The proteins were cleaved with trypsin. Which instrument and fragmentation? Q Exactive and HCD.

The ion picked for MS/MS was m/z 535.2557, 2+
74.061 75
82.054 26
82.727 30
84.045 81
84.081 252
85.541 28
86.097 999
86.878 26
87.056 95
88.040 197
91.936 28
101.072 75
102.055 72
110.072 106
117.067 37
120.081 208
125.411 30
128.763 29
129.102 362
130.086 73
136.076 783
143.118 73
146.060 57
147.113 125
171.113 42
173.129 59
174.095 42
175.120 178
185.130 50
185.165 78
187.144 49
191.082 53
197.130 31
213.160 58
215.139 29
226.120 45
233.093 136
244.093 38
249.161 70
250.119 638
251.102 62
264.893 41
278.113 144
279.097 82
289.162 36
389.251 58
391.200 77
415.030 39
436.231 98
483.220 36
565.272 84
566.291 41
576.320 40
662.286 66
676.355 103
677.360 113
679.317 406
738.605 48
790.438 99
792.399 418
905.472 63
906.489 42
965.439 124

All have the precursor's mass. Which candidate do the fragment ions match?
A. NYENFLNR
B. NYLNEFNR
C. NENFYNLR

The answer is B.

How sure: 99%
Peak assignments:
84.045: immonium E-H2O
86.097: immonium L/I
87.056: a1
102.055: immonium E
120.081: immonium F
136.076: immonium Y
175.120: y1
244.093: int NE
250.119: a2
278.113: b2
289.162: y2
391.200: b3
436.231: y3
565.272: y4
662.286: y5-NH3
679.317: y5
792.399: y6